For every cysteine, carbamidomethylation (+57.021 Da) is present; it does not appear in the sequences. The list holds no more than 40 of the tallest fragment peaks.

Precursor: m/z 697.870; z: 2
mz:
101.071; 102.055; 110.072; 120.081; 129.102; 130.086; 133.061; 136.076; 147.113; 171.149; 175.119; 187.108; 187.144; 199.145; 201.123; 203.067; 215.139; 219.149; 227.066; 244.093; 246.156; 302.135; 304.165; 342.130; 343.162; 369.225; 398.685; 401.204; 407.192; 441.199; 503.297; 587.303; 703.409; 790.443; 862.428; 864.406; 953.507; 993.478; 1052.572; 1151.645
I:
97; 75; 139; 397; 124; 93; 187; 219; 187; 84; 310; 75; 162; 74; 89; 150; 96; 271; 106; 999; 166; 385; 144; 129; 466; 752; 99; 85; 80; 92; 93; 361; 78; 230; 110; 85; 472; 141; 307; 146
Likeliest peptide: DQVVYSSIGSAIR
Confidence in the match: 0.99
Modifications: none
Elemental formula: C60H99N17O21
Theoretical neutral mass: 1393.7201 Da
From protein: Ground-like domain-containing protein (CELE_R02D5.3, Q21635)
Taxon: Caenorhabditis elegans
Order not shown by the fragments: D1-Q2, S7-I8, G9-I12
Fragment ions: y1 +R 175.119 | y5 503.297 | y7 +SI 703.409 | y8 +S 790.443 | y9 +Y 953.507 | y10 +V 1052.572 | y11 +V 1151.645 | b2 +DQ 244.093 | b3 +V 343.162 | b2-17 227.066 | internal VV-28 171.149 | internal VV 199.145 | internal SI 201.123 | imm(Q) 101.071 | imm(Y) 136.076
Likely interfering peptide: SDVVMFQPDEVK (2+), giving y1 147.113 | b2 203.067 | b3 302.135 | b4 401.204 | y5 587.303 | y7 862.428 | y8 993.478

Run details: Organisms in this study: Caenorhabditis elegans and Homo sapiens. The digestion used trypsin. Fragment spectra were generated by HCD and measured on Q Exactive HF.